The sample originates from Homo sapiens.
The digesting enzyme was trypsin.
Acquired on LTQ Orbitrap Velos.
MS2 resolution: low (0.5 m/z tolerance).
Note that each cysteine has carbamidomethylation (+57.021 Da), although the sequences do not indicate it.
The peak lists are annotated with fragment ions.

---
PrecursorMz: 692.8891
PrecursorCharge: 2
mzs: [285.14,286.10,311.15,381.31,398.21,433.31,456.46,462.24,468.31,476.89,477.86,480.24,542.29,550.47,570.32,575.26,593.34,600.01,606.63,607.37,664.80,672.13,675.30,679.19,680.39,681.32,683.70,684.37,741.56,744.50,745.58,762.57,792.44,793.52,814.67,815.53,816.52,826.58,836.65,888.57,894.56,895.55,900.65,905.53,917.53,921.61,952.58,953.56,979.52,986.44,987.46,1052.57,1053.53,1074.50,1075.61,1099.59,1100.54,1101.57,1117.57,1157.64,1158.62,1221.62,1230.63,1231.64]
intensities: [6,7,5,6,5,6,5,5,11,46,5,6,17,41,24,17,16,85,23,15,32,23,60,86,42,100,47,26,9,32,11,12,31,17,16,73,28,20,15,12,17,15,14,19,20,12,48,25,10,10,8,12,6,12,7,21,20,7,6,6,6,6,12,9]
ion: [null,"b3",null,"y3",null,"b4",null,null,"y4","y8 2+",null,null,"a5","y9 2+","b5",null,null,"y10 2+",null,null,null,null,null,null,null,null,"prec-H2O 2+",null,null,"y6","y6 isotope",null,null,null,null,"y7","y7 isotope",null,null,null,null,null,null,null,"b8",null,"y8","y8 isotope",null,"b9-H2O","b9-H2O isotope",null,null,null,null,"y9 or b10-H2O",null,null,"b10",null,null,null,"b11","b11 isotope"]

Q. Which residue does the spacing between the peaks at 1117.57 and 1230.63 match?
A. The separation is 113.06, consistent with leucine or isoleucine (L/I) at residue mass 113.08.

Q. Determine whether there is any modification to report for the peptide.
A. Yes. Present: a heavy SILAC label on K12.

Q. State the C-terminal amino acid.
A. K = lysine.

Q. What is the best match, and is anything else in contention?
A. ADVFHAYLSLLK(+8.01), firm

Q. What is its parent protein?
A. Cullin-associated NEDD8-dissociated protein 1 (CAND1, Q86VP6), residues 392 to 403.

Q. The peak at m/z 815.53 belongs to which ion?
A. That peak, m/z 815.53, is y7: the last 7 residues (AYLSLLK), charge 1+.